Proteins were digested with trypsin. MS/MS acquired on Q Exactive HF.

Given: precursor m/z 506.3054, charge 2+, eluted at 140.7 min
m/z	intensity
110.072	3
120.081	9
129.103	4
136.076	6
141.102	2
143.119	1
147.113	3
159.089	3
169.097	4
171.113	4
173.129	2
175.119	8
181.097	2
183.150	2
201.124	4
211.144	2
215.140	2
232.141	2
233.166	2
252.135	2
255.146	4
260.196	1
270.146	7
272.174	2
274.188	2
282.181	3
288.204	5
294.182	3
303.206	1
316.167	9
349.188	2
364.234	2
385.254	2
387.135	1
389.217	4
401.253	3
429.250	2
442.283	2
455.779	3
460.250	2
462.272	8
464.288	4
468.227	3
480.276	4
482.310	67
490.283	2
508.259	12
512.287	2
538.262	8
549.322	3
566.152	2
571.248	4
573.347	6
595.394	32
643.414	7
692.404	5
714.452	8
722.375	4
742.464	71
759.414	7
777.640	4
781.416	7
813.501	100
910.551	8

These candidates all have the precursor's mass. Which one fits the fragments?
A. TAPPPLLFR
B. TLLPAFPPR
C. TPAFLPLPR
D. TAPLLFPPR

Answer: C
The matched b and y ions number 5 for A, 5 for B, 10 for C and 6 for D.

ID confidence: 0.99
Peak identities:
* 813.501 = y7
* 742.464 = y6
* 482.310 = y4
* 595.394 = y5
* 120.081 = Imm-F
* 316.167 = int(PAF)
* 175.119 = y1
* 910.551 = y8
* 270.146 = b3
* 171.113 = a2
* 169.097 = int(PA)
* 255.146 = y2-NH3
* 455.779 = y8++
* 211.144 = int(LP)
* 141.102 = int(PA-CO)
* 429.250 = int(PAFL)
* 252.135 = b3-H2O
* 183.150 = int(LP-CO)
* 272.174 = y2
* 181.097 = b2-H2O
* 512.287 = b5-H2O
* 385.254 = y3